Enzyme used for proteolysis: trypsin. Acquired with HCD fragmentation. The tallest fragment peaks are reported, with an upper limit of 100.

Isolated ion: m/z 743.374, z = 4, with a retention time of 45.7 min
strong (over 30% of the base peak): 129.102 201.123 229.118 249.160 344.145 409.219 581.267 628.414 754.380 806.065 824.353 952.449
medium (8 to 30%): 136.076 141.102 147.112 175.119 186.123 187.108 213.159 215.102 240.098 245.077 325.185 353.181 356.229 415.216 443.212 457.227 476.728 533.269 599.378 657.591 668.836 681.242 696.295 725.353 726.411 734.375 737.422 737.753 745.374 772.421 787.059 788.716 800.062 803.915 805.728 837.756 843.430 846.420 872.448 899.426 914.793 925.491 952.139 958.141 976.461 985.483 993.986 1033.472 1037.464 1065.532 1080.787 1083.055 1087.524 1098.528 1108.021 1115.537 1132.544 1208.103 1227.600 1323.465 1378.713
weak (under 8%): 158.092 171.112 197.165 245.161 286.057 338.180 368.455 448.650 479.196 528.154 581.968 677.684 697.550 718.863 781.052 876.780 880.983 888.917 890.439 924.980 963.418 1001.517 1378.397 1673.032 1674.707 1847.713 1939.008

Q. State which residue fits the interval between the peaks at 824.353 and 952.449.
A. For a gap of 128.096, the match is lysine (K), with residue mass 128.095.

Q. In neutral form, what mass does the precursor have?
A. With 1.00728 as the proton mass, (m/z − 1.00728) × 4 = 2969.467 Da.

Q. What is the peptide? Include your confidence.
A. VEDVLGKGWENHVEGQKLKQDGDSFR (99%)

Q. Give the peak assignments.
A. 158.092 -> y1-NH3 | 171.112 -> internal LG | 175.119 -> y1 | 186.123 -> internal GK | 187.108 -> internal DV-CO | 201.123 -> a2 | 213.159 -> internal VL | 215.102 -> internal DV | 229.118 -> b2 | 245.077 -> internal ED | 344.145 -> b3 | 356.229 -> internal LGKG | 409.219 -> y3 | 415.216 -> a4 | 443.212 -> b4 | 457.227 -> internal EDVL | 476.728 -> y8^2 | 533.269 -> y9^2 | 581.267 -> y5 | 581.968 -> y15^3 | 657.591 -> y23^4 | 696.295 -> y6 | 745.374 -> y13-H2O^2 | 754.380 -> y13^2 | 803.915 -> y14^2 | 805.728 -> y21^3 | 806.065 -> y21^3+i | 824.353 -> y7 | 843.430 -> y22^3 | 872.448 -> y15^2 | 914.793 -> y24^3 | 952.449 -> y8 | 993.986 -> y17^2 | 1065.532 -> y9 | 1115.537 -> y19^2 | 1208.103 -> y21^2 | 1227.600 -> b11 | 1378.713 -> y12